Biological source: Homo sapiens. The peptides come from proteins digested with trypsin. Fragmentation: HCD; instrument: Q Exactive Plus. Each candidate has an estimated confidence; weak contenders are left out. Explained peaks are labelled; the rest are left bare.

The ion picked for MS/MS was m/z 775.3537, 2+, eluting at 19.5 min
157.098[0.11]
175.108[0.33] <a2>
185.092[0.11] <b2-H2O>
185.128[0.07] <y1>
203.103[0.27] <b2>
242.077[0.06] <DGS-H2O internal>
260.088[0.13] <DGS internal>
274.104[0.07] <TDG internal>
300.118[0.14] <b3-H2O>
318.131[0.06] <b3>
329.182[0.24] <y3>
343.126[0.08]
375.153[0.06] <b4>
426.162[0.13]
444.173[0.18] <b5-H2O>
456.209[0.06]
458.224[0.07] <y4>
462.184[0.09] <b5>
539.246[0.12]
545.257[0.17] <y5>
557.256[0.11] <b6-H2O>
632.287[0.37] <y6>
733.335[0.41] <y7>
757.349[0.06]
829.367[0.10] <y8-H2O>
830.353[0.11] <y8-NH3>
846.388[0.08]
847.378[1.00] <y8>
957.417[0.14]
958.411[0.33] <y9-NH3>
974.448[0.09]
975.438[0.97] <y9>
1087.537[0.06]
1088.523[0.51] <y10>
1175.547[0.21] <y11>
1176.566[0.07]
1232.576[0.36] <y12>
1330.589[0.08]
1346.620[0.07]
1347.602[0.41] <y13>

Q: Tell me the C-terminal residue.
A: R (arginine).

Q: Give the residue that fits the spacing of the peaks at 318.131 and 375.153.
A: The difference is 57.022, which corresponds to glycine (G), residue mass 57.021.

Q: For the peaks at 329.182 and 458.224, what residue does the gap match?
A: The residue mass of glutamate (E) is 129.043, which matches the gap of 129.042.

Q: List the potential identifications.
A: {"TTDGSLQNTSSEGSR[Label:13C(6)15N(4)]": "very high"}

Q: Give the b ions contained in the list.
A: b2, b3, b4 and b5.